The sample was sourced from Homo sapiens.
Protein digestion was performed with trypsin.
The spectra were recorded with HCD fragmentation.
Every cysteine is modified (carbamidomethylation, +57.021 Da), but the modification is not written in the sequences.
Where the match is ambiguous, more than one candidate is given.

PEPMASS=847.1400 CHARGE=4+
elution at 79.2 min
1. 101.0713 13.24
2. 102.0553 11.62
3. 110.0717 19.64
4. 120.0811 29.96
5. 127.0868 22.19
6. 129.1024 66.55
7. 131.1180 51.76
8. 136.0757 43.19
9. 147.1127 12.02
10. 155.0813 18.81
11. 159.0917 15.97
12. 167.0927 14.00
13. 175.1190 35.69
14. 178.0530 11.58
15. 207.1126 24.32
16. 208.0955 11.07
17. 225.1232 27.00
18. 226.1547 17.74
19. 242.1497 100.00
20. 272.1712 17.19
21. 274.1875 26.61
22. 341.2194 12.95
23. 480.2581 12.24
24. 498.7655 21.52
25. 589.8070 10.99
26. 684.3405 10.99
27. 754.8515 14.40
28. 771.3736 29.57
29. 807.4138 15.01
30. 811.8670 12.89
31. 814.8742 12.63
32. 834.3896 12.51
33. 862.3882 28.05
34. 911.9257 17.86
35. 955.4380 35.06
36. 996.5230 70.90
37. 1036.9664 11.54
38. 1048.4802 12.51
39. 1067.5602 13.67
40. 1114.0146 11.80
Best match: LQVWDQ(deam)DSGRDDDLLGTCDQAPKSGSHEVR (70%); or LQVWDQDSGRDDDLLGTCDQAPKSGSHEVR isolated at M+1 (15%); or something else (15%)
Protein: Perforin-1 (PRF1, P14222) | Location: 480-509 | Measured neutral mass: 3384.531 Da
Annotated peaks (first sequence): 101.0713 [immonium Q], 102.0553 [immonium E], 110.0717 [immonium H], 159.0917 [immonium W], 175.1190 [y1], 225.1232 [b2-NH3], 226.1547 [internal PK], 242.1497 [b2], 274.1875 [y2], 341.2194 [b3], 498.7655 [y9++], 684.3405 [y6], 771.3736 [b6], 814.8742 [y15++], 996.5230 [y9], 1067.5602 [y10]